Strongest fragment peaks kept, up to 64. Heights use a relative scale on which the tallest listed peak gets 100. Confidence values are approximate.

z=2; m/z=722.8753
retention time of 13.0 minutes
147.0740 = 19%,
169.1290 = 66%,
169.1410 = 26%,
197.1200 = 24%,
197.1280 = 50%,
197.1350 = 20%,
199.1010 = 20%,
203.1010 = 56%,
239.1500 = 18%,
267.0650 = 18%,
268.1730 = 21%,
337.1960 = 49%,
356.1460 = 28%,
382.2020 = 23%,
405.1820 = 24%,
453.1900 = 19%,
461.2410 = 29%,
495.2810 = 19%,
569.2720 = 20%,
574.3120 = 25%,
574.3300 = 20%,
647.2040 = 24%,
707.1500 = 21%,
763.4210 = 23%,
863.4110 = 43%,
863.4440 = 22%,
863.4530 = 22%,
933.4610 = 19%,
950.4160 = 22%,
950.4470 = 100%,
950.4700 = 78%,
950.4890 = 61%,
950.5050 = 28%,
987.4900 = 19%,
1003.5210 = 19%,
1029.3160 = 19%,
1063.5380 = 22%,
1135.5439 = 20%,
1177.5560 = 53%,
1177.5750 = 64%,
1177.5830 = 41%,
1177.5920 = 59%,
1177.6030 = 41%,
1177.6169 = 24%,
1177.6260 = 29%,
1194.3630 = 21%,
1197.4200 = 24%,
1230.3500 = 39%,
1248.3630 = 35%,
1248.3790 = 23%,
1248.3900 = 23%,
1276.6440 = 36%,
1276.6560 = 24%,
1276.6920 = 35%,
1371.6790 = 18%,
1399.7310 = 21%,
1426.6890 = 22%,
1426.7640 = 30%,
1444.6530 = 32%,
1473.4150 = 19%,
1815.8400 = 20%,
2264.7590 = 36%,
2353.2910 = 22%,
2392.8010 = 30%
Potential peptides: {"APVNISSSDLTGRQ": "confident"}
Formula: C59H101N19O23; Bonds covered: 8 of 13; From protein: Casein kinase I isoform delta (CSNK1D, P48730); Measured neutral mass: 1443.736 Da; Residues whose order the peaks leave open: A1-P2, S7-D9, T11-R13
Annotated peaks: 950.4470 y9; 863.4110 y8; 1177.5830 y11; 1276.6440 y12; 461.2410 y4; 382.2020 b4; 1063.5380 y10; 268.1730 b3; 574.3300 y5; 495.2810 b5; 147.0740 y1; 933.4610 y9-NH3

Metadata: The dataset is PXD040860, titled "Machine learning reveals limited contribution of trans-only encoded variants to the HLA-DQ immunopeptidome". Species: Homo sapiens. Recorded for this sample: run type: fraction series; strain: IHW09060; material: HLA-homozygous B lymphoblastoid cells; medium: RPMI with 15% fetal bovine serum and sodium pyruvate; extract: HLA-DQ-bound peptides (SPVL3 antibody affinity eluate); fraction: RP-HPLC fraction 18. No digest: the peptides were measured without adding a protease. The spectra were recorded on TripleTOF 5600.